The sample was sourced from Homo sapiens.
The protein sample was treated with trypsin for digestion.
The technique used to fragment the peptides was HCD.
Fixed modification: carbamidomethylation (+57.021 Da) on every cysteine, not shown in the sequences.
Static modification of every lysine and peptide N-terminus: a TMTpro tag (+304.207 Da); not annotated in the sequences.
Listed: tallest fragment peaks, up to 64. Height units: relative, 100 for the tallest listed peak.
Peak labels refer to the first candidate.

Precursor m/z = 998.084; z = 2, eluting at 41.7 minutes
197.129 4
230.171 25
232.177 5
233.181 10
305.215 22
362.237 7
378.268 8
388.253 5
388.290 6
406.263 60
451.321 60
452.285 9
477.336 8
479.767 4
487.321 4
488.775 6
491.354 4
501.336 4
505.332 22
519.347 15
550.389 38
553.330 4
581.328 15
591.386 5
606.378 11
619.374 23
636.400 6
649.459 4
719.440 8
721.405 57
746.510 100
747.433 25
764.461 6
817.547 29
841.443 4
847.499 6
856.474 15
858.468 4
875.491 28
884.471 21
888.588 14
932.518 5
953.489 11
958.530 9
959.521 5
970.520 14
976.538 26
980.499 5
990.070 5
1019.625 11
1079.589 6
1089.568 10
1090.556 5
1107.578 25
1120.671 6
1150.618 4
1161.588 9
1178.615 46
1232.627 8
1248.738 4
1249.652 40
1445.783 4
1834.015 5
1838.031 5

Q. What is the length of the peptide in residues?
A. 13 residues in total.

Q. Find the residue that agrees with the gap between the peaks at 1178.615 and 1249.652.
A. A residue mass of 71.037, that of alanine (A), matches the observed gap of 71.037.

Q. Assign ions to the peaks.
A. 451.321 = y1+ | 550.389 = y2+ | 649.459 = y3+ | 746.510 = y4+ | 817.547 = y5+ | 888.588 = y6+ | 1019.625 = y7+ | 1120.671 = y8+ | 1248.738 = y9+ | 406.263 = b1+ | 505.332 = b2+ | 619.374 = b3+ | 747.433 = b4+ | 875.491 = b5+ | 976.538 = b6+ | 1107.578 = b7+ | 1178.615 = b8+ | 1249.652 = b9+ | 1445.783 = b11+ | 487.321 = b2-H2O+ | 858.468 = b5-NH3+ | 958.530 = b6-H2O+ | 959.521 = b6-NH3+ | 1089.568 = b7-H2O+ | 1090.556 = b7-NH3+ | 1161.588 = b8-NH3+ | 1232.627 = b9-NH3+ | 378.268 = a1+ | 477.336 = a2+ | 719.440 = a4+ | 847.499 = a5+ | 1079.589 = a7+ | 1150.618 = a8+ | 197.129 = internal PV | 305.215 = whole tag

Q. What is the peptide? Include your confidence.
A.
1) TVNQQTMAAPVVK: 0.99

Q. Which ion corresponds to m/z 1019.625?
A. It is y7+ at m/z 1019.625: the last 7 residues (MAAPVVK), charge 1+.

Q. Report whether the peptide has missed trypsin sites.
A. It has none.